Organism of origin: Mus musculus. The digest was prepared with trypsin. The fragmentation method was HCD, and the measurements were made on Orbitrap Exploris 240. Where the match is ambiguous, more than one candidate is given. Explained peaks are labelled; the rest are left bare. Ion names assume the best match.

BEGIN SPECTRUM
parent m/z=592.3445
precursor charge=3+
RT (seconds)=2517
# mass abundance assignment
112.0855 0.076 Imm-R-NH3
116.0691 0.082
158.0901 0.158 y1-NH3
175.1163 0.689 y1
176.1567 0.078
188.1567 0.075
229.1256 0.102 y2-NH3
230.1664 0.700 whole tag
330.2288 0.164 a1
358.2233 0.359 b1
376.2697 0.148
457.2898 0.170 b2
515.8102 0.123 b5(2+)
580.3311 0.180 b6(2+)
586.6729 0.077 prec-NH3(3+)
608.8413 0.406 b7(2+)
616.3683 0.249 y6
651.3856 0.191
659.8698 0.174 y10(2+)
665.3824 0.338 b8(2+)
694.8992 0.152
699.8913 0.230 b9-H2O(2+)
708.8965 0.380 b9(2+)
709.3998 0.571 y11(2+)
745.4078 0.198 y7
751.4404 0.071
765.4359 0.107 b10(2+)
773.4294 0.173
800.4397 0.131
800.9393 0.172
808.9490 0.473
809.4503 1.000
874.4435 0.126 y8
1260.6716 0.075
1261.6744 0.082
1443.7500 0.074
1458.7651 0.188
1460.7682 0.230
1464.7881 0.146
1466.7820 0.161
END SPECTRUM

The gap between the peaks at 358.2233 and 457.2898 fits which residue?
Spacing 99.0665 -> valine (V), residue mass 99.0684.

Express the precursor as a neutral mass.
1774.012 Da [(m/z − 1.00728) × 3].

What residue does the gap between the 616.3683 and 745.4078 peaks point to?
Subtraction gives 129.0395, which matches the residue mass of glutamate (E) (129.0426).

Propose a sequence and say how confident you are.
(tmt)-QVSK(tmt)EEGLSLAR
Estimated probability: 99%
Other candidates: none